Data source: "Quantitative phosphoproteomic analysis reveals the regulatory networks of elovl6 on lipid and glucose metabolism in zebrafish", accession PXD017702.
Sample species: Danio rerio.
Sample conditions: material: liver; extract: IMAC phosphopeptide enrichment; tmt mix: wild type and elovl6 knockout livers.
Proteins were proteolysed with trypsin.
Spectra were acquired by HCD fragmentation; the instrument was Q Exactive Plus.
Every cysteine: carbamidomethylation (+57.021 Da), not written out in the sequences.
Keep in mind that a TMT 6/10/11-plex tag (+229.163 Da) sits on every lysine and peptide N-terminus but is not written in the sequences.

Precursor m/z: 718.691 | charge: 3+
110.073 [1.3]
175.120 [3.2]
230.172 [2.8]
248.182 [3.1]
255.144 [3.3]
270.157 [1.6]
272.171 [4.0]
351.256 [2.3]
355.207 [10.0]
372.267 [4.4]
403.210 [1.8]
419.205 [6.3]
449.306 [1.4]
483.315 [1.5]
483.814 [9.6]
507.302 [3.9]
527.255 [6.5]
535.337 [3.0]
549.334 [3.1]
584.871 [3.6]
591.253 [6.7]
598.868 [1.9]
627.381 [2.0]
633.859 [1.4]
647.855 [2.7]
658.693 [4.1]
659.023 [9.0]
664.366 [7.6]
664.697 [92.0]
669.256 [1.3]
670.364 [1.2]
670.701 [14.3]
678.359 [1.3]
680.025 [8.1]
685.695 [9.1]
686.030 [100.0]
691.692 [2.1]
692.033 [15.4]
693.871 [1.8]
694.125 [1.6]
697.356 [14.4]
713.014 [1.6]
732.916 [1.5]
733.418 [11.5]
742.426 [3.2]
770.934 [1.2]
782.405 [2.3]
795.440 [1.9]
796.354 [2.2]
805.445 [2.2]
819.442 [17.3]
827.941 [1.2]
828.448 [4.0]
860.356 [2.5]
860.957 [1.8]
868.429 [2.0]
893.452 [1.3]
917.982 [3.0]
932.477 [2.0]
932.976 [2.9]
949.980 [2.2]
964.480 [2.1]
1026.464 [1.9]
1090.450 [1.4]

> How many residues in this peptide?
Residues: 15.

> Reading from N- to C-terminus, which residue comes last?
Arginine (R).

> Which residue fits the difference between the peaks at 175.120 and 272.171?
Difference 97.051, in line with proline (P) (residue mass 97.053).

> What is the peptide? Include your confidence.
#1 KRPGS[+79.9663]MVGPDGDM[+15.9949]PR, probability 99%

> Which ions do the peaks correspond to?
175.120 y1, 255.144 y2-NH3, 272.171 y2, 355.207 y3-CH4SO, 372.267 b2^2+, 419.205 y3, 449.306 b4^2+, 483.814 b5-H3PO4^2+, 527.255 y5-CH4SO, 549.334 b6-H3PO4^2+, 591.253 y5, 598.868 b7-H3PO4^2+, 627.381 b8-H3PO4^2+, 647.855 b7^2+, 686.030 parent-H3PO4^3+, 697.356 parent-CH4SO^3+, 713.014 parent-NH3^3+, 733.418 b10-H3PO4^2+, 782.405 b10^2+, 796.354 y8-CH4SO, 819.442 b12-H3PO4^2+, 860.356 y8, 868.429 b12^2+, 1026.464 y10-CH4SO

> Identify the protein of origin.
Rho GTPase-activating protein 17 (arhgap17a, F1R7M1), residues 483 to 497.

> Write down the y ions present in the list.
y1, y2, y3, y5 and y8.

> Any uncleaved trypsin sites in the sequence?
The enzyme failed to cut after K1, giving a count of 1.